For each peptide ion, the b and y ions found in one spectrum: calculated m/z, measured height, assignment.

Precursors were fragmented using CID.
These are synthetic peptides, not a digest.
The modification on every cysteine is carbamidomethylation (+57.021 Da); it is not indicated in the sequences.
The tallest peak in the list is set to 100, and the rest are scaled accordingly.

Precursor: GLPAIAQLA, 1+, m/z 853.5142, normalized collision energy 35
339.203	1	b4
452.287	6	b5
515.319	2	y5
523.324	8	b6
651.382	19	b7
683.409	27	y7
764.466	100	b8
796.493	1	y8

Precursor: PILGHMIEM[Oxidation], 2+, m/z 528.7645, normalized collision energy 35
166.053	16	y1
211.144	21	b2
259.658	15	b5(2+)
295.096	21	y2
324.228	7	b3
325.178	4	b6(2+)
338.643	2	y5(2+)
367.154	4	y6(2+)
381.250	7	b4
408.180	23	y3
423.696	5	y7(2+)
446.241	32	b8(2+)
480.238	7	y8(2+)
518.309	16	b5
539.220	10	y4
649.349	31	b6
676.279	7	y5
733.301	26	y6
762.433	89	b7
846.385	100	y7
891.476	76	b8
959.469	10	y8

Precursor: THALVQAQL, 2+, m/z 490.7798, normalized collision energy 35
239.114	2	b2
260.160	10	y2
261.655	1	b5(2+)
310.151	3	b3
325.685	6	b6(2+)
331.198	13	y3
361.203	59	b7(2+)
423.235	12	b4
425.233	100	b8(2+)
459.256	26	y4
522.303	45	b5
558.325	7	y5
650.362	65	b6
721.399	28	b7
742.446	2	y7
849.458	21	b8

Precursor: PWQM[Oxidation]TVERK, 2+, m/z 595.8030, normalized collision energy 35
284.139	56	b2
303.214	31	y2
412.198	31	b3
432.257	19	y3
454.237	6	y7(2+)
522.750	62	b8(2+)
531.325	100	y4
547.277	62	y8(2+)
559.233	12	b4
632.373	25	y5
779.408	50	y6
888.392	19	b7
907.467	81	y7
1044.493	12	b8

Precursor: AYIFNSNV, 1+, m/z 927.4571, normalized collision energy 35
319.161	7	y3
348.192	17	b3
433.204	27	y4
495.260	19	b4
580.273	100	y5
609.303	57	b5
693.357	76	y6
696.335	75	b6
810.378	80	b7
856.420	4	y7

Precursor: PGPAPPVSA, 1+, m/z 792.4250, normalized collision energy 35
323.171	2	b4
373.208	3	y4
420.224	7	b5
470.261	100	y5
616.345	15	b7
638.351	16	y7
695.372	1	y8
703.377	20	b8

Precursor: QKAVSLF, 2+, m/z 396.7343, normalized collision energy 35
166.086	100	y1
257.161	1	b2
279.170	12	y2
314.195	15	b6(2+)
328.198	2	b3
366.202	29	y3
427.266	14	b4
465.271	3	y4
514.298	5	b5
536.308	5	y5
627.382	64	b6
664.403	2	y6

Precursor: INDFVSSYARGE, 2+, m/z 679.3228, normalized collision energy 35
228.134	3	b2
343.161	11	b3
361.183	10	y3
432.220	19	y4
490.230	9	b4
565.759	3	y10(2+)
577.285	18	b10(2+)
589.298	24	b5
595.283	16	y5
605.796	8	b11(2+)
622.781	4	y11(2+)
763.362	3	b7
769.348	100	y7
868.416	36	y8
926.425	7	b8
997.463	4	b9
1015.484	12	y9
1130.511	18	y10
1153.564	7	b10
1244.554	2	y11

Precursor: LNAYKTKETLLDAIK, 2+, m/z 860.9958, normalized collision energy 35
260.197	3	y2
299.171	25	b3
331.234	25	y3
410.240	2	b7(2+)
446.261	22	y4
462.235	16	b4
515.811	3	y9(2+)
525.285	1	b9(2+)
559.345	13	y5
566.335	3	y10(2+)
581.827	3	b10(2+)
590.330	13	b5
630.382	18	y11(2+)
638.369	12	b11(2+)
672.429	16	y6
691.377	31	b6
695.882	10	b12(2+)
711.914	49	y12(2+)
731.401	35	b13(2+)
747.432	63	y13(2+)
773.477	47	y7
787.943	64	b14(2+)
804.454	33	y14(2+)
819.472	19	b7
902.519	45	y8
948.515	15	b8
1030.614	50	y9
1049.563	11	b9
1131.662	100	y10
1162.647	15	b10
1259.757	40	y11
1275.731	22	b11
1390.758	43	b12
1422.820	10	y12
1461.795	11	b13
1493.857	5	y13
1574.879	11	b14

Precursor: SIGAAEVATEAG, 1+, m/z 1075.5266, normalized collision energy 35
529.262	4	b6
547.272	4	y6
628.330	13	b7
676.315	3	y7
699.367	12	b8
747.352	9	y8
800.415	26	b9
875.411	10	y10
929.457	78	b10
1000.495	100	b11

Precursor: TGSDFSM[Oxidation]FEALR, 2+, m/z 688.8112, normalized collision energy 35
246.108	3	b3
288.203	12	y2
359.240	32	y3
361.135	14	b4
488.283	24	y4
508.204	24	b5
508.747	7	y8(2+)
566.261	4	y9(2+)
595.236	3	b6
609.777	23	y10(2+)
635.351	35	y5
638.287	5	y11(2+)
742.271	3	b7
782.387	26	y6
869.419	100	y7
889.340	5	b8
1016.487	41	y8
1018.382	13	b9
1089.419	6	b10
1131.514	16	y9
1202.503	14	b11
1218.546	5	y10

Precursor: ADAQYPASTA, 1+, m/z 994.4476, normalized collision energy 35
446.225	100	y5
549.230	18	b5
609.288	32	y6
646.283	4	b6
717.320	22	b7
737.346	8	y7
804.352	35	b8
808.384	7	y8
905.400	63	b9

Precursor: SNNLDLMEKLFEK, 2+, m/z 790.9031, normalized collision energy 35
276.155	11	y2
316.125	14	b3
397.226	7	y6(2+)
423.224	43	y3
429.209	16	b4
519.289	7	y8(2+)
536.308	34	y4
544.236	27	b5
576.802	7	y9(2+)
579.795	5	b10(2+)
633.344	11	y10(2+)
653.329	5	b11(2+)
657.320	52	b6
664.403	70	y5
690.366	68	y11(2+)
717.850	18	b12(2+)
747.387	64	y12(2+)
917.403	27	b8
924.486	64	y7
1037.570	82	y8
1045.498	9	b9
1152.597	100	y9
1158.582	36	b10
1265.681	20	y10
1305.651	20	b11
1379.724	14	y11
1434.693	20	b12